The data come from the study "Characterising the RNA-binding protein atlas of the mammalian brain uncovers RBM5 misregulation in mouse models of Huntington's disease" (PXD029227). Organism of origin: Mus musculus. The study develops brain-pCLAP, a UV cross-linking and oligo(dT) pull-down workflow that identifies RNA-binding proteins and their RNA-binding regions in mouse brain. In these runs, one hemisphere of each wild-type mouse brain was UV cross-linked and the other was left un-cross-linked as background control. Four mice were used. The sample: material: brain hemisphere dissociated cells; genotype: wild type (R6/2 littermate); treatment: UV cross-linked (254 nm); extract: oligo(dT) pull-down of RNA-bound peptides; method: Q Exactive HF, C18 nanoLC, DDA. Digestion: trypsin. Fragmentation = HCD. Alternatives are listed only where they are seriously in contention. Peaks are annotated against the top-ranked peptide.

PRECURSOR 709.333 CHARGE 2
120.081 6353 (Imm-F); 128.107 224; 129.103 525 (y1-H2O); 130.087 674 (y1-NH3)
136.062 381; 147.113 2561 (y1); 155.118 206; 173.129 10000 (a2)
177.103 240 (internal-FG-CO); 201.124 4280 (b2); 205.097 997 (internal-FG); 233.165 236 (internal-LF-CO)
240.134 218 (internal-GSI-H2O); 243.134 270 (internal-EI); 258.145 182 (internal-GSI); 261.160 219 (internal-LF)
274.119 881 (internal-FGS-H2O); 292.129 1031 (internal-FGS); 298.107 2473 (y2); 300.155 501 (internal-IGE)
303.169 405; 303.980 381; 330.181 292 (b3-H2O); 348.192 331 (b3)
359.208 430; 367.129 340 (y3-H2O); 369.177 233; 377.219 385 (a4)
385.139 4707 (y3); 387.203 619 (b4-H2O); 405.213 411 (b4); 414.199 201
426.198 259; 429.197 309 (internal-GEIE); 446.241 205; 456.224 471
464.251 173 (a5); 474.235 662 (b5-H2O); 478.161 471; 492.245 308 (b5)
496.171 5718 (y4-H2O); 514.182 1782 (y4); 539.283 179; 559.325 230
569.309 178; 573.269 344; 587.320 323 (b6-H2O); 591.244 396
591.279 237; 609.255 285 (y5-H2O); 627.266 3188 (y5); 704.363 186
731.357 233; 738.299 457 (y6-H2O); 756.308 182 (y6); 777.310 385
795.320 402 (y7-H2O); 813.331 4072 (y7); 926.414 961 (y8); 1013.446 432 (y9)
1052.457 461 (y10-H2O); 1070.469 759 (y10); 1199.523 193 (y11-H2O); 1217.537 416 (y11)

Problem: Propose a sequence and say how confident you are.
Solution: SLFGSIGEIESC[+47.9847]K
Probability correct: 0.90

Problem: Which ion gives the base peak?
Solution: m/z 173.129 is identified as a2, representing the first 2 residues (SL), charge 1+, minus CO.